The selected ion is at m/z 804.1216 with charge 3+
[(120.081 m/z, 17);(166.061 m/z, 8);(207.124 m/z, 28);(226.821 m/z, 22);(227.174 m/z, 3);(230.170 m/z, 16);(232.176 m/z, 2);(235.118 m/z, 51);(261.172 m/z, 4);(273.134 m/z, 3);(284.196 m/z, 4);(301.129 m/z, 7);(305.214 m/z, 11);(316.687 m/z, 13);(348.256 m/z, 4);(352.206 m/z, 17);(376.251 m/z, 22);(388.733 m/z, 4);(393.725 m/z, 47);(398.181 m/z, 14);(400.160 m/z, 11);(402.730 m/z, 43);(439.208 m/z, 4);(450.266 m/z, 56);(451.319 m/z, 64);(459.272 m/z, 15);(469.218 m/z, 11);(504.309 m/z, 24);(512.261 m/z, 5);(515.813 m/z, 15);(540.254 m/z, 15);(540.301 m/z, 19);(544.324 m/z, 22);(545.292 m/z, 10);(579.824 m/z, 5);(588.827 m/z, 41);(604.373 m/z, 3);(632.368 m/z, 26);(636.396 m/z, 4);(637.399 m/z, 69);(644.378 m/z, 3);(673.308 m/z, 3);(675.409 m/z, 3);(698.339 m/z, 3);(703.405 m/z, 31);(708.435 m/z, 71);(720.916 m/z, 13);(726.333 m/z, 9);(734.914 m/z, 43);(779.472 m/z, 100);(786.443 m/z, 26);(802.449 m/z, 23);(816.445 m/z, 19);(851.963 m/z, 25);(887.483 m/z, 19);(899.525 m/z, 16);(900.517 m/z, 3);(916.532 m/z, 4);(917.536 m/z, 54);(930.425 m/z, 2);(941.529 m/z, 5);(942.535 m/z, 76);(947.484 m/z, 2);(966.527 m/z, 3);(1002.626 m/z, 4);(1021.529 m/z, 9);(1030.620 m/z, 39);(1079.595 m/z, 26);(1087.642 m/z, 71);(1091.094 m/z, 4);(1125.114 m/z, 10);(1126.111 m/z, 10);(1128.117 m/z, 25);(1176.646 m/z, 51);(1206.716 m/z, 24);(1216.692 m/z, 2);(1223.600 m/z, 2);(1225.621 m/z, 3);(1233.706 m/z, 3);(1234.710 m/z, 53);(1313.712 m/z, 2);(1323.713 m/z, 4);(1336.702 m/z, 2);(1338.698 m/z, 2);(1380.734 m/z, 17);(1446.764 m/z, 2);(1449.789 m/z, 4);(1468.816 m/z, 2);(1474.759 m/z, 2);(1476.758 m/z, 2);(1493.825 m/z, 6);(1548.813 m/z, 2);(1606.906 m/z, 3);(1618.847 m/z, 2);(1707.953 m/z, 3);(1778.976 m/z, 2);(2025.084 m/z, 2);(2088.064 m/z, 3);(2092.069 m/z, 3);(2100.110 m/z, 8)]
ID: (+304.21)-AQQATLLGFPHYAAWK(+304.21) - 99%
PTMs: a TMTpro tag on the N-terminus and a TMTpro tag on K16 | Calculated mass: 2409.3454 Da | Explained intensity: 72% | Bond coverage: 15 of 15 | Neutral mass: 2409.343 Da | Order not shown by the fragments: none
Fragment assignments: 120.081 -> imm. F | 207.124 -> internal PH-28 | 227.174 -> internal LL | 235.118 -> internal PH | 273.134 -> internal HY-28 | 284.196 -> internal LLG | 301.129 -> internal HY | 305.214 -> intact tag | 348.256 -> a1 | 376.251 -> b1 | 398.181 -> internal PHY | 439.208 -> internal GFPH | 451.319 -> y1 | 469.218 -> internal PHYA | 504.309 -> b2 | 540.254 -> internal PHYAA | 540.301 -> y6^2+ | 588.827 -> y7^2+ | 604.373 -> a3 | 632.368 -> b3 | 637.399 -> y2 | 675.409 -> a4 | 703.405 -> b4 | 708.435 -> y3 | 726.333 -> internal PHYAAW | 734.914 -> b11^2+ | 779.472 -> y4 | 786.443 -> b5-18 | 816.445 -> b12^2+ | 851.963 -> b13^2+ | 887.483 -> b14^2+ | 899.525 -> b6-18 | 900.517 -> b6-17 | 917.536 -> b6 | 942.535 -> y5 | 1002.626 -> a7 | 1030.620 -> b7 | 1079.595 -> y6 | 1087.642 -> b8 | 1176.646 -> y7 | 1206.716 -> a9 | 1216.692 -> b9-18 | 1234.710 -> b9 | 1323.713 -> y8 | 1380.734 -> y9 | 1468.816 -> b11 | 1493.825 -> y10 | 1606.906 -> y11 | 1707.953 -> y12 | 1778.976 -> y13

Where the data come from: Protein digestion was performed with trypsin. Instrument: Orbitrap Fusion Lumos.